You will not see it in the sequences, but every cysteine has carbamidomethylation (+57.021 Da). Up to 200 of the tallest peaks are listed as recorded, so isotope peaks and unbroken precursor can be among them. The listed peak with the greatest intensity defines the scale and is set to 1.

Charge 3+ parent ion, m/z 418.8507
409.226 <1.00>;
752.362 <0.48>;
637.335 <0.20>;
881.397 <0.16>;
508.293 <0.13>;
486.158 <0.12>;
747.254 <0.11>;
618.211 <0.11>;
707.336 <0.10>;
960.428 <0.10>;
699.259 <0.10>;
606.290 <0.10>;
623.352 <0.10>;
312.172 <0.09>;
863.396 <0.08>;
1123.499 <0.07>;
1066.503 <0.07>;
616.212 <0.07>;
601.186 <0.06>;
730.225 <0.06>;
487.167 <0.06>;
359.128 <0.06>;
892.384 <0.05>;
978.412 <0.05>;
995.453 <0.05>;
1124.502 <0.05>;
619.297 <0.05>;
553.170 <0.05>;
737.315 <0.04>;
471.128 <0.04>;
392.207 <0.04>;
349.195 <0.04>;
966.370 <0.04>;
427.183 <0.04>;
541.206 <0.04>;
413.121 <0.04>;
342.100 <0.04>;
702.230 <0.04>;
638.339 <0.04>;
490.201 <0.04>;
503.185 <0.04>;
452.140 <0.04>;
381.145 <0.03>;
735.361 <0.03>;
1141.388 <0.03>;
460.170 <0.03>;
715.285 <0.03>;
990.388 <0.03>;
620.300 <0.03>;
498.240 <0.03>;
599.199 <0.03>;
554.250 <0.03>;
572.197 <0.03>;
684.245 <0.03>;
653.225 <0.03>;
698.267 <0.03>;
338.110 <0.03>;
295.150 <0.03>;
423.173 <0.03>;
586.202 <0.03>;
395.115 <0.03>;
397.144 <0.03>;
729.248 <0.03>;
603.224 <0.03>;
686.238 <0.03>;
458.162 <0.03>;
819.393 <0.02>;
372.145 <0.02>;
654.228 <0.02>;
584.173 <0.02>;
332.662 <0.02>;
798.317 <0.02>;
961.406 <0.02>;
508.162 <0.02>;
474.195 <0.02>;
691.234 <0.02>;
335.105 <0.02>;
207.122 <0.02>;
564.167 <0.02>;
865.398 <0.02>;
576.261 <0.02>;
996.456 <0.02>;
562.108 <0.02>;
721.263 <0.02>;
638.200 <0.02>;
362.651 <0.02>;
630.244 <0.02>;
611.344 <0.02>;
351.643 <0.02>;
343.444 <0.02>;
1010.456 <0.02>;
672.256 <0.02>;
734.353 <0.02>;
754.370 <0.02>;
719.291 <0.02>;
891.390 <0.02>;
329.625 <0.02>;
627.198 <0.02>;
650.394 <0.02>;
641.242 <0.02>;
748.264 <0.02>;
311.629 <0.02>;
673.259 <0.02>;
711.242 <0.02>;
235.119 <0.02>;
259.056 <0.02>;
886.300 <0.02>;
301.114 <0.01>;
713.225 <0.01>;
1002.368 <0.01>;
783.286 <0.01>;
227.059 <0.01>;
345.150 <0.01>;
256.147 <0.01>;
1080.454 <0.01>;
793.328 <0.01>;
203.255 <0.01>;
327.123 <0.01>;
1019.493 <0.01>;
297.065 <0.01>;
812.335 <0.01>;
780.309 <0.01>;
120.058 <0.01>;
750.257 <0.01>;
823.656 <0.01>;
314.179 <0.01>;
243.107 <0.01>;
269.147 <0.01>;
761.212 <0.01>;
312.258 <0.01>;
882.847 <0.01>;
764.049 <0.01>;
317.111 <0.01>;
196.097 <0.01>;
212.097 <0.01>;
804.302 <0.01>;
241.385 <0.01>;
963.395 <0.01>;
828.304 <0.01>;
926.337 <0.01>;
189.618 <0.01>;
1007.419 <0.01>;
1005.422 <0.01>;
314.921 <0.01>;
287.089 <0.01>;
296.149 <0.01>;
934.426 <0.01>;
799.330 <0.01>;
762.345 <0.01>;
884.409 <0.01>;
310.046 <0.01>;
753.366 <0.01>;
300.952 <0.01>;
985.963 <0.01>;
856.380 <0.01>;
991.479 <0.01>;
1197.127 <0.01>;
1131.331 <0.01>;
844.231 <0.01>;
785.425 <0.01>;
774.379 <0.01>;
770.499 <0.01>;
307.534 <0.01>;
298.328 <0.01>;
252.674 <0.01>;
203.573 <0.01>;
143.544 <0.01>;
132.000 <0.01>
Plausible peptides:
#1 MGANEDEVPHR	0.99
Mods: none | Molecular formula: C50H79N17O19S | Mass error: -12.4 ppm | Protein: 1-phosphatidylinositol-4-phosphate 5-kinase (PDIGIT_LOCUS11575, A0A9W4UPJ3) | Organism: Periconia digitata | Neutral mass: 1253.530 Da
Marked peaks: internal-GAN (243.107) | y2-NH3+ (295.150) | y2+ (312.172) | internal-GANE (372.145) | y3+ (409.226) | b5-NH3+ (486.158) | b5+ (503.185) | y4+ (508.293) | b6-NH3+ (601.186) | b6+ (618.211) | y5+ (637.335) | y5+ isotope (638.339) | b7-H2O+ (729.248) | b7-NH3+ (730.225) | y6-H2O+ (734.353) | b7+ (747.254) | b7+ isotope (748.264) | y6+ (752.362) | y6+ isotope (753.366) | b8-H2O+ (828.304) | y7-H2O+ (863.396) | y7+ (881.397) | b9-NH3+ (926.337) | y8-NH3+ (978.412) | y8+ (995.453) | y8+ isotope (996.456) | y10+ (1123.499) | y10+ isotope (1124.502)

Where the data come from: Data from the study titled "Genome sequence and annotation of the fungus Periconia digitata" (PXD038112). organism=Periconia digitata. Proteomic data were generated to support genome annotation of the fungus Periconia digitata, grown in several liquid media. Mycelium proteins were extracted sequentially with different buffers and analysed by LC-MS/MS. Sample details: strain: Y3 (CNCM I-4278); material: mycelium. Digestion of the proteins employed trypsin. Recorded on timsTOF Pro.